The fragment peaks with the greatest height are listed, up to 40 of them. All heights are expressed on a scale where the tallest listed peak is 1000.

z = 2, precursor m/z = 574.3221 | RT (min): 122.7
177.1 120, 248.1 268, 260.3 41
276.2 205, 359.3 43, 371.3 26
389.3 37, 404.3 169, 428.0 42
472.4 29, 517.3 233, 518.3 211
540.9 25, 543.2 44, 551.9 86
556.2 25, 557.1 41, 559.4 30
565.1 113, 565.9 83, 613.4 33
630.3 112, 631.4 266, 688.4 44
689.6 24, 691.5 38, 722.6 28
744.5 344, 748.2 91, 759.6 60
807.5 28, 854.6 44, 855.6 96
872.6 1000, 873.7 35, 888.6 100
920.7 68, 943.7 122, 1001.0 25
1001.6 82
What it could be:
* [Carbamidomethyl]-FAQLLEEIK 90%
Modified residues: carbamidomethylation on the N-terminus
Molecular formula: C53H86N12O16
Monoisotopic mass: 1146.6285 Da
Bond coverage: 8 of 8
From protein: Type VII secretion system extracellular protein A (esxA, P0C046)
Location: 65-73
Taxon: Staphylococcus aureus
Observed mass: 1146.630 Da
Ion assignments: 260.3 y2; 389.3 y3; 518.3 y4; 631.4 y5; 744.5 y6; 872.6 y7; 943.7 y8; 472.4 y8++; 276.2 b2; 404.3 b3; 517.3 b4; 630.3 b5; 759.6 b6; 888.6 b7; 1001.6 b8; 371.3 y3-H2O; 854.6 y7-H2O; 855.6 y7-NH3; 177.1 a1; 248.1 a2; 565.1 parent-H2O++; 873.7 y7 iso1

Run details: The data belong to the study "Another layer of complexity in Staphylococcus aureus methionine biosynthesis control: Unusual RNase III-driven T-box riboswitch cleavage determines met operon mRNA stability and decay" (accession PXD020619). Sample organism: Staphylococcus aureus subsp. aureus str. Newman. Experimental condition: strain: Newman; material: cells; medium: chemically defined medium without methionine; treatment: methionine addition after methionine deprivation; dose: 10 mM methionine; time: 240 min after methionine addition; method: Orbitrap Elite, label-free. Protease: trypsin. Fragmentation mode: CID. The fragment scans are low resolution (about ±0.5 m/z).